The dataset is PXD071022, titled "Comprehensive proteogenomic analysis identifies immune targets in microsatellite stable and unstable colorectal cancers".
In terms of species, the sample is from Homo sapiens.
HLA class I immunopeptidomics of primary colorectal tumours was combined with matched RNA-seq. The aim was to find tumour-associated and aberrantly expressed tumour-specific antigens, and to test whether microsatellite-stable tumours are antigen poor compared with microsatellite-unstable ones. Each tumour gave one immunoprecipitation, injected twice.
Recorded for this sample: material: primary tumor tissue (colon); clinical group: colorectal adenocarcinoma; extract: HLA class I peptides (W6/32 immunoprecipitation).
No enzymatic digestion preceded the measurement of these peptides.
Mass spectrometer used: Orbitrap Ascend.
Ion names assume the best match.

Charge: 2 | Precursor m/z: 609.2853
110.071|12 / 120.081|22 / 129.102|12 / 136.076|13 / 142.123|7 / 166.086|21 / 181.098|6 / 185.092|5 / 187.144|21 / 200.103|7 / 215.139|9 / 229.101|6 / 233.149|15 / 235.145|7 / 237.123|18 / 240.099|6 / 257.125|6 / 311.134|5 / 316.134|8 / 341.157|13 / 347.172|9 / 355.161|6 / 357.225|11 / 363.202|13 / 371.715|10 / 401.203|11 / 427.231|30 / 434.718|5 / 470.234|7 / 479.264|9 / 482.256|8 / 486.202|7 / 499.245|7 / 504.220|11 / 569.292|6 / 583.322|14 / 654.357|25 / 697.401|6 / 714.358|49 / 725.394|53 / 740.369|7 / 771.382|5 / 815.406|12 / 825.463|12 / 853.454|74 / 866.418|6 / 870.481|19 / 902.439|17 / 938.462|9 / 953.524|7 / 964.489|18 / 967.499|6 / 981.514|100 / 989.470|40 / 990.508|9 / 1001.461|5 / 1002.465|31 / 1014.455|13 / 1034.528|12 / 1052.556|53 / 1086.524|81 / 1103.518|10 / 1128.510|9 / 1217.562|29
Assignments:
ion	m/z
y3	341.157
y7	815.406
y8	902.439
y9	989.470
y10	1086.524
b2	229.101
b3	316.134
b10	1128.510
b5-H2O	486.202
prec	1217.562
Imm-H	110.071
Imm-Y	136.076
Suggested sequence: MPSSTPLYHNA
Conf.: secure
Mods: none | Chemical formula: C53H80N14O17S | Calculated monoisotopic mass: 1216.5547 Da | Matched intensity: 22% | Neutral mass: 1216.556 Da